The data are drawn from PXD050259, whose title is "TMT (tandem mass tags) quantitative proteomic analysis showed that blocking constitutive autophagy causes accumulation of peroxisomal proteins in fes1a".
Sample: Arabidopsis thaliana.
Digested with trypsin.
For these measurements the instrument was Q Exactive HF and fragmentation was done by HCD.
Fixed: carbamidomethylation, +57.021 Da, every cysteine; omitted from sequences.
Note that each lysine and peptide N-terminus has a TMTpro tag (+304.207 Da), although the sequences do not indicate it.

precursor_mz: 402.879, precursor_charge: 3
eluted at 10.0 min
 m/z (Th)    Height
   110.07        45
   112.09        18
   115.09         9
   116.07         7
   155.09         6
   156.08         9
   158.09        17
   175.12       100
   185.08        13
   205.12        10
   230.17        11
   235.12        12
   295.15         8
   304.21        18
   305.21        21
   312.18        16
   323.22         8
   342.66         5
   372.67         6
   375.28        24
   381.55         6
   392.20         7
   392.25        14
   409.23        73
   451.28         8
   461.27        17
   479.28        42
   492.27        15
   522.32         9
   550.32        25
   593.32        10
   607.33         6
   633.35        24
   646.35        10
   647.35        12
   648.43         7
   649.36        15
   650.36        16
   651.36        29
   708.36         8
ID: SSATM(+15.99)PHR
Assignment confidence: almost certain
Lower-ranked matches: nothing close
PTMs: oxidation on M5; Chemical formula: C43[13C]7H84N14[15N]2O16S; Explained intensity: 74%; Bond coverage: 7 of 7; Neutral mass: 1205.615 Da
What each peak is: {"175.12": "y1", "409.23": "y3", "110.07": "immonium H", "479.28": "b2", "651.36": "b4", "550.32": "b3", "633.35": "b4-H2O", "305.21": "whole tag", "112.09": "immonium R-NH3", "461.27": "b2-H2O", "158.09": "y1-NH3", "312.18": "y2", "492.27": "y4-CH4SO", "392.25": "b1", "235.12": "int PH", "593.32": "y5-CH4SO", "205.12": "y3²⁺", "522.32": "a3", "295.15": "y2-NH3", "451.28": "a2", "392.20": "y3-NH3", "381.55": "precursor-CH4SO³⁺"}